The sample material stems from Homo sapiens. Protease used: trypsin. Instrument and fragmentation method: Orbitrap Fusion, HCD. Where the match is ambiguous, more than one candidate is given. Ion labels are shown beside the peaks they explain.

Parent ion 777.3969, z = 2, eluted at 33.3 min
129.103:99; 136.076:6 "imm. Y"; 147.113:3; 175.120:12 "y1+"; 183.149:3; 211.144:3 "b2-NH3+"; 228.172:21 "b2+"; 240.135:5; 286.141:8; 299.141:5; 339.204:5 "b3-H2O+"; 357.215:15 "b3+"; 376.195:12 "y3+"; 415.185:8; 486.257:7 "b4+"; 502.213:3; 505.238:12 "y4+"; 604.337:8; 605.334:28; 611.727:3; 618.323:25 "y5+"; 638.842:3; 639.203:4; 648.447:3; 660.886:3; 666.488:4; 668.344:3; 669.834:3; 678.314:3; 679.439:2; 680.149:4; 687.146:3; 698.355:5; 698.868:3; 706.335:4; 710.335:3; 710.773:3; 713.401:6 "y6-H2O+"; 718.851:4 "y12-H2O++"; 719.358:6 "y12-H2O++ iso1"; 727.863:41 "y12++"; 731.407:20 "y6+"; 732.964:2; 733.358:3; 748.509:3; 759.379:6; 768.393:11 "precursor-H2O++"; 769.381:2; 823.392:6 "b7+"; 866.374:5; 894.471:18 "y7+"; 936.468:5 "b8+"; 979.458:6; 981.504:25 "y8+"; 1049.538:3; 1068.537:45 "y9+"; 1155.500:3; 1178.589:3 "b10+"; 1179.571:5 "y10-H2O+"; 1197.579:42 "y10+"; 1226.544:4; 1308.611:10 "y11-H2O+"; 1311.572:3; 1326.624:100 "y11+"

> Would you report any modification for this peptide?
The answer is no.

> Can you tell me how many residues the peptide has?
13 amino acid residues.

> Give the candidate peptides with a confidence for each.
VKEESSYILESNR
P(correct): 0.99
Could also be: none in contention

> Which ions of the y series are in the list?
y1, y3, y4, y5, y6, y7, y8, y9, y10, y11 and y12.

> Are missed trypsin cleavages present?
Yes, 1: after K2.

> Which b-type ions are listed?
b2, b3, b4, b7, b8 and b10.